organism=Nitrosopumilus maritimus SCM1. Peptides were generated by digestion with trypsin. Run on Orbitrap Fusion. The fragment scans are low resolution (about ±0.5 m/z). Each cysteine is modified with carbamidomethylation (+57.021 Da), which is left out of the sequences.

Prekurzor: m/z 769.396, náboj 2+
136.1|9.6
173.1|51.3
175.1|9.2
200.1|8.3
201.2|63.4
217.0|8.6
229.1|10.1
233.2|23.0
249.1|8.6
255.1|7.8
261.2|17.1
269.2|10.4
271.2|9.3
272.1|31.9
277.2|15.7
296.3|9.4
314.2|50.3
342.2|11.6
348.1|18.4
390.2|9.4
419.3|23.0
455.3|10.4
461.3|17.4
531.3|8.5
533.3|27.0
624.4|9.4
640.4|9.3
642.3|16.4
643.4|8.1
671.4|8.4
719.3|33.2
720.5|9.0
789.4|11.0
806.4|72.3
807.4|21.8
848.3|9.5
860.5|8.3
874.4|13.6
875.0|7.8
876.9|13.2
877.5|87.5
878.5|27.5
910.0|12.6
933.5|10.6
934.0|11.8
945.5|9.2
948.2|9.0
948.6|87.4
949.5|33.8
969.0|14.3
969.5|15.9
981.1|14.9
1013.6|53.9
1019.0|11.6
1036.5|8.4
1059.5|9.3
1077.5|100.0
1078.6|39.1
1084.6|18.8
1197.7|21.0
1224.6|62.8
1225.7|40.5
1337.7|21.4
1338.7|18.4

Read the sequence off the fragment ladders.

The neutral mass is 1536.777 Da for the 2+ precursor at m/z 769.396.

The y ions, taken from the C-terminus, build up from water plus a proton (19.018):
y1 175.1: +156.1 = R
y2 272.1: +97.0 = P
y3 419.3: +147.2 = F
y4 533.3: +114.0 = N
y5 719.3: +186.0 = W
y6 806.4: +87.1 = S
y7 877.5: +71.1 = A
y8 948.6: +71.1 = A
y9 1077.5: +128.9 = E
y10 1224.6: +147.1 = F
y11 1337.7: +113.1 = L/I
From the last y ion to the intact peptide (MH+): 200.1 = possibly A + E, or L/I + S, or T + V (order not shown)

Starting from a proton (1.007), the b series reads from the N-terminus:
b2 201.2: +200.2 = possibly A + E, or L/I + S, or T + V (order not shown)
b3 314.2: +113.0 = L/I
b4 461.3: +147.1 = F

These singly charged ions give only part of the sequence: [200.2]LFEAASWNFPR. L is written for L/I.

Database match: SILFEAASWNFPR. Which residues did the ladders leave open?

Gap 200.2 -> SI (200.116)
The peptide's calculated mass is 1536.773 Da.

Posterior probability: 99%
Marked peaks:
175.1: y1
272.1: y2
419.3: y3
533.3: y4
719.3: y5
806.4: y6
877.5: y7
948.6: y8
1077.5: y9
1224.6: y10
1337.7: y11
201.2: b2
314.2: b3
461.3: b4
255.1: y2-NH3
789.4: y6-NH3
1059.5: y9-H2O
296.3: b3-H2O
173.1: a2
720.5: y5 isotope
807.4: y6 isotope
878.5: y7 isotope
949.5: y8 isotope
1078.6: y9 isotope
1225.7: y10 isotope
1338.7: y11 isotope